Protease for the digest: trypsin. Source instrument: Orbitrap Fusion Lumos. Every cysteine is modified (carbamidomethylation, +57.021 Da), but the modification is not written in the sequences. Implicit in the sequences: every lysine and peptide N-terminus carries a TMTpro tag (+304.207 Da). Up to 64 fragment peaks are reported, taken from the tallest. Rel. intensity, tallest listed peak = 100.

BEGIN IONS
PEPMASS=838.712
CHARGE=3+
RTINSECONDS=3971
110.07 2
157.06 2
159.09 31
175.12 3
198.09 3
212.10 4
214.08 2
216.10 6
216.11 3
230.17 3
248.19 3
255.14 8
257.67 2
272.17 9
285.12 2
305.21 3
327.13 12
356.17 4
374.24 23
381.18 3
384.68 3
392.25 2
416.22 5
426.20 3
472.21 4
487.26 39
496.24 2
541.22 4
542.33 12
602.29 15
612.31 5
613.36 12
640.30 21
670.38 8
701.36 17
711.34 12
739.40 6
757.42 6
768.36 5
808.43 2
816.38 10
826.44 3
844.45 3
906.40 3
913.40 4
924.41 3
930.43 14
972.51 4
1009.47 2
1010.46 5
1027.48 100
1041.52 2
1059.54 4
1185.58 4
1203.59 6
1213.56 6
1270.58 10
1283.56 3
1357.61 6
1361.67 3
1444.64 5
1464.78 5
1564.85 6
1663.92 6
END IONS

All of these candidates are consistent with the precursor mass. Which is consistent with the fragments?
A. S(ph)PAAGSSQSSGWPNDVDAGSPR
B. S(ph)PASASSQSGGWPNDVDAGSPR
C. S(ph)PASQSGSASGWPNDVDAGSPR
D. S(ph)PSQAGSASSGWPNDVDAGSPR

A: S(ph)PAAGSSQSSGWPNDVDAGSPR.

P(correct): 99%
Identified fragments: Imm-W = 159.09, y1 = 175.12, internal SQ-H2O = 198.09, internal PN = 212.10, internal SQ = 216.10, y2-NH3 = 255.14, y2 = 272.17, tag ion = 305.21, internal PND = 327.13, y4 = 416.22, internal PNDV = 426.20, b1 = 472.21, y5 = 487.26, internal PNDVD = 541.22, b3-H3PO4 = 542.33, y6 = 602.29, a3 = 612.31, b4-H3PO4 = 613.36, b3 = 640.30, b5-H3PO4 = 670.38, y7 = 701.36, b4 = 711.34, b6-H3PO4 = 757.42, b5 = 768.36, y8 = 816.38, b7-H3PO4 = 844.45, y9-NH3 = 913.40, b7-H2O = 924.41, y9 = 930.43, b8-H3PO4 = 972.51, y10-H2O = 1009.47, y10-NH3 = 1010.46, y10 = 1027.48, b9-H3PO4 = 1059.54, b11-H3PO4 = 1203.59, y11 = 1213.56, y12 = 1270.58, b11-H2O = 1283.56, y13 = 1357.61, y14 = 1444.64